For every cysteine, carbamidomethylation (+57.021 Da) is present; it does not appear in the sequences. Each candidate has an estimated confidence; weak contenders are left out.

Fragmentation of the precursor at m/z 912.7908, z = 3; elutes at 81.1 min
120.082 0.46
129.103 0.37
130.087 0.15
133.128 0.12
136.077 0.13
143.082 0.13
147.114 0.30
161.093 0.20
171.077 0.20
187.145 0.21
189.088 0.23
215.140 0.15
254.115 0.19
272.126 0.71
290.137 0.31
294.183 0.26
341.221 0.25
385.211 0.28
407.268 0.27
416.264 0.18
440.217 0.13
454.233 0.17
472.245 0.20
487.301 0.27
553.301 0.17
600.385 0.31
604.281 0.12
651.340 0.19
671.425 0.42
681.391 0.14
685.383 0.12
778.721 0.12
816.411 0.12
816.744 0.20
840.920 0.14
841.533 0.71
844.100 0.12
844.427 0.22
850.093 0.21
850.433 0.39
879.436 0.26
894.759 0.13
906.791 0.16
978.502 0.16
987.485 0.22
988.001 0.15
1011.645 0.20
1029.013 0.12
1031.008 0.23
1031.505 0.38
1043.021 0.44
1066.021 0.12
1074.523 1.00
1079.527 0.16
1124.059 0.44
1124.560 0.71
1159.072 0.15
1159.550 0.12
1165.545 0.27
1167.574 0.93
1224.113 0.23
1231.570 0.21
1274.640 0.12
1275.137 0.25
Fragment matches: y_18 2+ = 1074.523, y_20 2+ = 1167.574, y_19 2+ M+1 = 1124.560, b_3-H2O = 272.126, F immonium = 120.082, y_19 2+ = 1124.059, y_22 3+ M+1 = 850.433, y_17 2+ M+1 = 1031.505, y_1-H2O = 129.103, b_3 = 290.137, y_1 = 147.114, b_4-H2O = 385.211, y_3 = 407.268, b_21 2+ = 1165.545, y_2 = 294.183, y_22 2+ M+1 = 1275.137, y_21 2+ = 1224.113, b_2 = 189.088, y_17 2+ = 1031.008, y_16 2+ = 987.485, y_22 3+ = 850.093, int. TL-CO = 187.145, b_5-H2O = 472.245, a_2 = 161.093, y_21 3+ M+1 = 816.744, b_2-H2O = 171.077, y_5 = 651.340, precursor-H2O 3+ = 906.791, int. TL = 215.140, y_1-NH3 = 130.087, y_21 3+ = 816.411, y_22 2+ = 1274.640
Rank 1: TSTLSVSSFFKQEGDRLSDEDLFK
Chance of being right: 0.90
Lower-ranked matches: n/a
Modifications: none
Chemical formula: C120H186N30O43
Matched intensity: 62%
Protein: Dedicator of cytokinesis protein 8 (DOCK8, Q8NF50)
Position in protein: 463-486
Organism: Homo sapiens
Observed mass: 2735.351 Da

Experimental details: Organism of origin: Homo sapiens. Recorded for this sample: extract: whole proteome; method: triplex SILAC (light/medium/heavy), basic reversed-phase fractionation, Q Exactive; silac mix: light DMSO, medium lenalidomide 1 uM, heavy lenalidomide 10 uM; fraction: 15. enzyme=trypsin. The peptide ions were fragmented by HCD.